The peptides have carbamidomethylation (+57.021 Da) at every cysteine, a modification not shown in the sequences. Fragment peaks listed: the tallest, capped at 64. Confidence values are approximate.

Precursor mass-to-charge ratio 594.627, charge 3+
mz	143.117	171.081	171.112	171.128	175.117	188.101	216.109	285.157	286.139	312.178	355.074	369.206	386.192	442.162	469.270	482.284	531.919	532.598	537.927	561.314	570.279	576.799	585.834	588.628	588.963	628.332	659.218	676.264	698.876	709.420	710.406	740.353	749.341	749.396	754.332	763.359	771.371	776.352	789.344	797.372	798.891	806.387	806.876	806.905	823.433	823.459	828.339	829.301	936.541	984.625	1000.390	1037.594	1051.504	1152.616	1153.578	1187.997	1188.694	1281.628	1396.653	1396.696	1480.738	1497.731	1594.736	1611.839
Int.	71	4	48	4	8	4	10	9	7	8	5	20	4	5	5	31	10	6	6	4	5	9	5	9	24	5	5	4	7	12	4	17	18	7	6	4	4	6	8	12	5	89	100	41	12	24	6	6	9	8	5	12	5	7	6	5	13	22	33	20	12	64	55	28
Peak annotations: 143.12 (a2), 171.11 (b2), 175.12 (y1), 285.16 (b3), 312.18 (y2), 369.21 (y3), 482.28 (y4), 537.93 (y14^3+), 576.80 (y10^2+), 588.63 (precursor-H2O^3+), 588.96 (precursor-NH3^3+), 709.42 (y6), 740.35 (y13-H2O^2+), 797.37 (y14-H2O^2+), 806.39 (y14^2+), 823.46 (y7), 828.34 (b8-H2O), 936.54 (y8), 1037.59 (y9), 1152.62 (y10), 1396.65 (b13-NH3), 1396.70 (y12), 1497.73 (y13), 1594.74 (y14-NH3)
Candidates:
* GLNTDEDTINNILGHR - 0.99
Modifications: none | Explained intensity: 59% | Precursor neutral mass: 1780.859 Da | Order not fixed by the main ion series: G1-L2, D5-E6, N11-I12

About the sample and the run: Taxon: Opisthorchis viverrini. The study characterises the proteome of the larger extracellular vesicles (microvesicles pelleting at 15,000 g) released by the liver fluke Opisthorchis viverrini. Vesicles were split into surface-exposed peptides, luminal cargo and membrane-associated proteins, and each fraction was analysed by LC-MS/MS. 15k EVs trypsin-shaved for surface peptides; sonicated to release cargo; pellet solubilised in Triton X-100/SDS for membrane proteins; SDS-PAGE in-gel digestion; Zip-Tip desalting; nanoLC C18 3-40% acetonitrile gradient; TripleTOF 6600 positive-mode IDA. Digestion: trypsin. MS instrument: TripleTOF 6600.